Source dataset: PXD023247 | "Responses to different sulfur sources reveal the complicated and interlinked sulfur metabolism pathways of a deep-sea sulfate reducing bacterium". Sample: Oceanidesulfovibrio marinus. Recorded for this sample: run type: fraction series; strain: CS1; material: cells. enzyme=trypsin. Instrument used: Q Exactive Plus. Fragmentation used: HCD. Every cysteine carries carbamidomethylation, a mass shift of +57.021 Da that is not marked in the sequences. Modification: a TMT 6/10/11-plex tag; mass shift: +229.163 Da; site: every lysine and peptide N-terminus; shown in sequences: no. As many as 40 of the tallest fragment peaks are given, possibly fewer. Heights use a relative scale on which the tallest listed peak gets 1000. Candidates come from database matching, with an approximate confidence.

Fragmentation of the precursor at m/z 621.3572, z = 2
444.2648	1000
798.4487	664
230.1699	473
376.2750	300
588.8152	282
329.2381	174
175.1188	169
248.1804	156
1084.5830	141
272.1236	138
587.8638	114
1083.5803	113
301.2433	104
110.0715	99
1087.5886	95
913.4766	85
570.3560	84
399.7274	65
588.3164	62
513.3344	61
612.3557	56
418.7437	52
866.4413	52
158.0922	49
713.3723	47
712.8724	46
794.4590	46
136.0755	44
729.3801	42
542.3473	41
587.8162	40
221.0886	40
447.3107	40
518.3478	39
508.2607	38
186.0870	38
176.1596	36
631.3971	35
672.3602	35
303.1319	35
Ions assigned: {"y1 +K": 376.2750, "y2 +H": 513.3344, "y3 +G": 570.3560, "y5 +PM": 798.4487, "y5^2": 399.7274, "y6 +D": 913.4766, "b1 +V": 329.2381, "b2 +D": 444.2648, "b4 +PM": 672.3602, "b5 +G": 729.3801, "b6 +H": 866.4413, "a1": 301.2433, "precursor-H2O^2": 612.3557, "imm H": 110.0715, "whole tag": 230.1699}
Top hit: VDPMGHK
Estimated confidence: near certain
Modifications: only the fixed ones; Molecular formula: C49[13C]8H94N12[15N]2O14S; Matched intensity: 63%; Cleavages seen: 5 of 6; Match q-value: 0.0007; Source protein: Phosphoribosylformylglycinamidine synthase subunit PurL (purL, A0ABX6NF98); Species: Oceanidesulfovibrio marinus; Precursor neutral mass: 1240.700 Da; Stretches of unproven order: P3-M4